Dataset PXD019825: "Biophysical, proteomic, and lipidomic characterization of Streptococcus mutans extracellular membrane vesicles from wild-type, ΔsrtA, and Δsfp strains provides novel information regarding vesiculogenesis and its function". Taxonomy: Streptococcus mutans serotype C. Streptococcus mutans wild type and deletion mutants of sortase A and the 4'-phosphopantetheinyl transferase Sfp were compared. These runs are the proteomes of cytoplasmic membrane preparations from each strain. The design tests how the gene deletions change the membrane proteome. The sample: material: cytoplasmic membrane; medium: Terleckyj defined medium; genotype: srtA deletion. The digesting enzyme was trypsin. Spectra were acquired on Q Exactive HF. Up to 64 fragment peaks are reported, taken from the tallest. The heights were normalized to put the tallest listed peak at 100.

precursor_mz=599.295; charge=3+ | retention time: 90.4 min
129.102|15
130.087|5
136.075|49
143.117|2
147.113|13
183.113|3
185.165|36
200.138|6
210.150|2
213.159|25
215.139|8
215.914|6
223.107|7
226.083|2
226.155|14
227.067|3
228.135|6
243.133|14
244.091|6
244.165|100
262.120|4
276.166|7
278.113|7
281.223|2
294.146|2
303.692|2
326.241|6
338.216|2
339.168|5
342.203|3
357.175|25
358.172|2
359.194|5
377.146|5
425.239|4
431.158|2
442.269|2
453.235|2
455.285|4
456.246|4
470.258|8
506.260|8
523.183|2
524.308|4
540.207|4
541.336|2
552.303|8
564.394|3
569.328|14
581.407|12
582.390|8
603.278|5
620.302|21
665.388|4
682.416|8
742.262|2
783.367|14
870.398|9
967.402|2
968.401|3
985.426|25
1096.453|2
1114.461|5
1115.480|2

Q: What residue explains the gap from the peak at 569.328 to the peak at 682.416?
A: The residue mass of leucine or isoleucine (L/I) is 113.084, which matches the gap of 113.088.

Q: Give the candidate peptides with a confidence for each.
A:
- LVIENLEDSYNFDPK (very strong)

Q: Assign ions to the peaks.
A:
ion	m/z
y1-H2O	129.102
y1-NH3	130.087
Y immonium	136.075
y1	147.113
a2	185.165
NL-CO internal	200.138
b2	213.159
IE-CO internal	215.139
EN-H2O internal	226.083
y2-H2O	226.155
NL internal	228.135
IE internal	243.133
EN internal	244.091
y2	244.165
NF internal	262.120
YN internal	278.113
b3	326.241
IEN-H2O internal	339.168
VIE internal	342.203
IEN internal	357.175
y3	359.194
NFD internal	377.146
b4	455.285
VIEN internal	456.246
IENL internal	470.258
y4	506.260
YNFD internal	540.207
a5	541.336
b5-NH3	552.303
b5	569.328
y5-NH3	603.278
y5	620.302
b6-NH3	665.388
b6	682.416
y6	783.367
y7	870.398
y8-NH3	968.401
y8	985.426
y9-H2O	1096.453
y9	1114.461

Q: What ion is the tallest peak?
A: The ion y2 accounts for m/z 244.165: the last 2 residues (PK), charge 1+.

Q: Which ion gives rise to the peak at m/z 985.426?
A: m/z 985.426 is identified as y8, representing the last 8 residues (DSYNFDPK), charge 1+.

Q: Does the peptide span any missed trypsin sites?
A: No missed cleavages.